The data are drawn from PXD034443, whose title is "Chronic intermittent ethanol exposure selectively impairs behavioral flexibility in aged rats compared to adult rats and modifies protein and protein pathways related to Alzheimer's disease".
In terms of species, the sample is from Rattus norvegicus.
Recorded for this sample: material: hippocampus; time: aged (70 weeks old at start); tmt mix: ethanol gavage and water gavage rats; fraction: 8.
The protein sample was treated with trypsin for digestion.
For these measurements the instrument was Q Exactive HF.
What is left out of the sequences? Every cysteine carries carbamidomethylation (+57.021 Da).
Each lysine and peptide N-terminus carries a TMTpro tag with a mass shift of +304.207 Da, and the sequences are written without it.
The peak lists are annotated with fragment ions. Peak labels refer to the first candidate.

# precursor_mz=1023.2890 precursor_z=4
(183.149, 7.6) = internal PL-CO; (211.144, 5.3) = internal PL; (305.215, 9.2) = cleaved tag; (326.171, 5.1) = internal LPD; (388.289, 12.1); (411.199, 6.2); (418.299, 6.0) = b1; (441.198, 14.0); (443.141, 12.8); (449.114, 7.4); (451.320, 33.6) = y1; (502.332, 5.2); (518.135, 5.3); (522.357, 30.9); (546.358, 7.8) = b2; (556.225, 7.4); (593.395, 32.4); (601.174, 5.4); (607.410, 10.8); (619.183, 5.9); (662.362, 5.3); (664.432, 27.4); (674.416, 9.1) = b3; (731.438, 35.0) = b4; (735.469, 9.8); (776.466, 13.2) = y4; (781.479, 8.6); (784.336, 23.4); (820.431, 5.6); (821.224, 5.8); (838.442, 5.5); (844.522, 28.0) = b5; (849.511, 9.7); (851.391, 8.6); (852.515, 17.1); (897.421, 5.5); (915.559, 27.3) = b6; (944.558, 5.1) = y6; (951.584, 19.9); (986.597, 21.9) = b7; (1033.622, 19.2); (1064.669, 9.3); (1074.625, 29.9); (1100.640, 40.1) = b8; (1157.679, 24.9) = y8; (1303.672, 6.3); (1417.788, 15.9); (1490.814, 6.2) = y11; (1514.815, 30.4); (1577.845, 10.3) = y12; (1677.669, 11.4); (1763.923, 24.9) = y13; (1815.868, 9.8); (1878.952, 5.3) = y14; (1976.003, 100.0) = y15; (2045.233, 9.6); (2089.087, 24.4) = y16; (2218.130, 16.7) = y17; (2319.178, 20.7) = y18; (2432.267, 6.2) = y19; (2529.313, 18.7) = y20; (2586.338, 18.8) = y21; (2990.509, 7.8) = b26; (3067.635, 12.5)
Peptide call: LQQGLAANPSGYGPLTELPDWSFADGRPAPPMK (confidence 0.99)
Modified residues: only the fixed ones
Molecular formula: C173[13C]14H287N43[15N]4O53S
Calculated mass: 4089.1279 Da
Mass error: -0.2 ppm
Intensity explained: 54%
Bond coverage: 24 of 32
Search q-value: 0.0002
Precursor neutral mass: 4089.127 Da